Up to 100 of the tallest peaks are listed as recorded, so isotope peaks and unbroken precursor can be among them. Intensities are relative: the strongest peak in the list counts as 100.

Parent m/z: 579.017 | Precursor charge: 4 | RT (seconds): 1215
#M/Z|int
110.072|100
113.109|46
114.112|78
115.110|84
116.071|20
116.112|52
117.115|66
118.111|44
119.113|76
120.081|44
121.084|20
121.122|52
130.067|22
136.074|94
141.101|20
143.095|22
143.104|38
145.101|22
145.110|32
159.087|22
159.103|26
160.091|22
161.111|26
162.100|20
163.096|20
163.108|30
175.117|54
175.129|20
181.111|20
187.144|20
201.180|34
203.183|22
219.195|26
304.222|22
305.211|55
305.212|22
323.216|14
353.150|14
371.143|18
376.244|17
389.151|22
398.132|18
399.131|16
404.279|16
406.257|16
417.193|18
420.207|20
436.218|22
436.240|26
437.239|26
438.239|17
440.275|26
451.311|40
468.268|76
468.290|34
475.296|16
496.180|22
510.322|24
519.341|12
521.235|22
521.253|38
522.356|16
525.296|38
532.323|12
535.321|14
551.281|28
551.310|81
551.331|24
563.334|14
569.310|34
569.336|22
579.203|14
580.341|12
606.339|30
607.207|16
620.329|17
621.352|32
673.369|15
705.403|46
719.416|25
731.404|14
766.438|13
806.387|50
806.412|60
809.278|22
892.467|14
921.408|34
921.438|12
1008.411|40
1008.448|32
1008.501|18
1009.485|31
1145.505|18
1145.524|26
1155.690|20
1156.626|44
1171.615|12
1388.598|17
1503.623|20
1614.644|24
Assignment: (+304.21)-YTIQDGDAHSDWVSC(+57.02)VR (0.99)
Share of listed intensity explained: 42%
Bonds covered: 11 of 16
Species: Arachis hypogaea
Residues whose order the peaks leave open: I3-Q4, G6-A8, S14-V16
Fragment assignments: 175.117 -> y1 | 521.253 -> y4 | 620.329 -> y5 | 806.387 -> y6 | 921.438 -> y7 | 1008.448 -> y8 | 1145.524 -> y9 | 1388.598 -> y12 | 1503.623 -> y13 | 468.268 -> b1 | 569.336 -> b2 | 417.193 -> y3-17 | 1614.644 -> y14-17 | 551.310 -> b2-18 | 440.275 -> a1 | 389.151 -> int SDW | 110.072 -> H immonium | 136.074 -> Y immonium | 305.212 -> cleaved tag | 113.109 -> reporter | 114.112 -> reporter | 115.110 -> reporter | 116.112 -> reporter | 117.115 -> reporter | 118.111 -> reporter | 119.113 -> reporter | 121.122 -> reporter

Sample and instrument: Sample: Arachis hypogaea. Proteolytic enzyme: trypsin. Mass spectrometer: TripleTOF 5600.